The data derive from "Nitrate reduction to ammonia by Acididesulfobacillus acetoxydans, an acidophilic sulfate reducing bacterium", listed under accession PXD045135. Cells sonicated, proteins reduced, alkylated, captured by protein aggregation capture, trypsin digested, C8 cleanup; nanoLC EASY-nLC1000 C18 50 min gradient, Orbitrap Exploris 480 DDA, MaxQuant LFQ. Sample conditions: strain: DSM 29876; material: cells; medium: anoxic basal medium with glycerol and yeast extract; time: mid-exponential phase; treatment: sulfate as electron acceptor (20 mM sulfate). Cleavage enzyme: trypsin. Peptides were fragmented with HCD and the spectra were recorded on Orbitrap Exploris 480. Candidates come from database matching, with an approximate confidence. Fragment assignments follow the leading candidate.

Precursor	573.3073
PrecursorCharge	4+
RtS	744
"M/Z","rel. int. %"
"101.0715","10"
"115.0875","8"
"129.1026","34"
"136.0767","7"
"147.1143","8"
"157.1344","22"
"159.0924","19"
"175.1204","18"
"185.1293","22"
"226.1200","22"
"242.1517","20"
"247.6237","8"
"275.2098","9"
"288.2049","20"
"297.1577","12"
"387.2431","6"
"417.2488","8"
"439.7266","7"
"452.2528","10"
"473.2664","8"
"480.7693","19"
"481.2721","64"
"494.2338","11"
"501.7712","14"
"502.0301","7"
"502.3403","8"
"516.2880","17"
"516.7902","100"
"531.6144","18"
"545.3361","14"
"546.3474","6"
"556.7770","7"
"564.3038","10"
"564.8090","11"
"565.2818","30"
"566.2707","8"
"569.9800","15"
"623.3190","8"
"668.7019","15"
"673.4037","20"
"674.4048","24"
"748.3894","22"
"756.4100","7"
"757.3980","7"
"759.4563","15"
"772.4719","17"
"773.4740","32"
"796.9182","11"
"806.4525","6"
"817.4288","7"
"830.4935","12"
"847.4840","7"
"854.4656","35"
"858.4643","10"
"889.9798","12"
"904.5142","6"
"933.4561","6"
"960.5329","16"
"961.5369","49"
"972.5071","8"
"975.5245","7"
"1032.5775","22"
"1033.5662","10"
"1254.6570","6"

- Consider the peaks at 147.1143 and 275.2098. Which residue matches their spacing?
  The distance between the peaks is 128.0955, which fits the residue mass of lysine (K), 128.0950.

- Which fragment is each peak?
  [(147.1143, "y1+ +K"), (275.2098, "y2+ +K"), (502.3403, "y4+ +NI"), (759.4563, "y6+ +WA"), (830.4935, "y7+ +A"), (1254.6570, "y11+"), (756.4100, "y13++ +EK"), (854.4656, "y15++ +PV"), (569.9800, "y15+++"), (889.9798, "y16++ +A"), (668.7019, "y18+++ +PQ"), (129.1026, "y1-H2O+"), (494.2338, "b5-H2O+"), (565.2818, "b6-H2O+"), (566.2707, "b6-NH3+"), (101.0715, "a1+"), (297.1577, "internal APQ"), (159.0924, "imm. W")]

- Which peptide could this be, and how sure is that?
  1. QSAPQAPVEKHDTAAWANIKK | 99%
Further peaks fit a co-eluting peptide: IAGMVQKELR, 2+, precursor 572.83. Ions: y1+ 175.1204, b2+ 185.1293, b3+ 242.1517, y2+ 288.2049, y3+ 417.2488, y5+ 673.4037, y6+ 772.4719, y8+ 960.5329